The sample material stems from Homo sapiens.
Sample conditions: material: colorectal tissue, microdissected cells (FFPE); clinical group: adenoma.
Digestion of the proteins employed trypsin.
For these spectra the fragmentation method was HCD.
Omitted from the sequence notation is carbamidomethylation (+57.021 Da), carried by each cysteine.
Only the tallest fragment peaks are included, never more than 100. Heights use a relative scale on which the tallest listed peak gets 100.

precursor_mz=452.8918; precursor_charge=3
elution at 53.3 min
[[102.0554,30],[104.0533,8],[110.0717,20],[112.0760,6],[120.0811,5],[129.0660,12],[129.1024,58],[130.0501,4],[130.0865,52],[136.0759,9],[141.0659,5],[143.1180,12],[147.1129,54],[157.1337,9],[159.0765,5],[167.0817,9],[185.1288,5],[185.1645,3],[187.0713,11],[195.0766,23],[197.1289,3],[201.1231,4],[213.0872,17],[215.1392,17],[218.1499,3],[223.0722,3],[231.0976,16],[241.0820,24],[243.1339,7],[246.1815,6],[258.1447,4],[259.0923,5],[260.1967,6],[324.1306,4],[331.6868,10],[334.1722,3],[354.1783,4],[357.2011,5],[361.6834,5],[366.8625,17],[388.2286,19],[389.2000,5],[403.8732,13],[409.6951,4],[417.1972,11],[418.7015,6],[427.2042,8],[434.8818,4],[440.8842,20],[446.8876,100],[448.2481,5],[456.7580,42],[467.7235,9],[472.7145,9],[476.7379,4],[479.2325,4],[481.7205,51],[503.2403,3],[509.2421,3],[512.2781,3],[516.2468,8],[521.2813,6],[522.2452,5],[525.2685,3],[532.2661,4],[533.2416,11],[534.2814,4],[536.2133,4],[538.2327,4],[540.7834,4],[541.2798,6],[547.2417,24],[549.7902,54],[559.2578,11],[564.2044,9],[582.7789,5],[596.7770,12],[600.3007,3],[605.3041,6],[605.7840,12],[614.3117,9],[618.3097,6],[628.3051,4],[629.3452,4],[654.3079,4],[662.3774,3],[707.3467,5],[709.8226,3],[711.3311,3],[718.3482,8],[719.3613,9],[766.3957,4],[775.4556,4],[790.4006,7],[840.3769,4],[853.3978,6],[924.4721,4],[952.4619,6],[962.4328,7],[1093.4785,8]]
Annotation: y1 +K at 147.11 | y2 +V at 246.18 | y5^2+ +REM at 331.69 | y6 +I at 775.46 | y6^2+ at 388.23 | y7^2+ +H at 456.76 | y8^2+ +E at 521.28 | y9^2+ +G at 549.79 | y9^3+ at 366.86 | y10^2+ +E at 614.31 | b2 +EE at 259.09 | b10^2+ at 605.78 | y1-H2O at 129.10 | y1-NH3 at 130.09 | y7-NH3^2+ at 448.25 | y8-H2O^2+ at 512.28 | y9-H2O^2+ at 540.78 | y9-NH3^2+ at 541.28 | y10-H2O^2+ at 605.30 | b2-H2O at 241.08 | b5-H2O at 564.20 | b7-H2O^2+ at 417.20 | b8-H2O at 962.43 | b8-H2O^2+ at 481.72 | b9-H2O at 1093.48 | b9-H2O^2+ at 547.24 | b10-H2O^2+ at 596.78 | a1 at 102.06 | a2 at 231.10 | prec-H2O^3+ at 446.89 | int. EG-CO at 159.08 | int. EG at 187.07 | int. GEH at 324.13 | imm M at 104.05 | imm H at 110.07
Assignment: EEGEHIREMVK (confidence 99%)
Molecular formula: C56H93N17O20S | Monoisotopic mass: 1355.6503 Da | Error: +2.4 ppm | Intensity explained: 63% | Taxon: Homo sapiens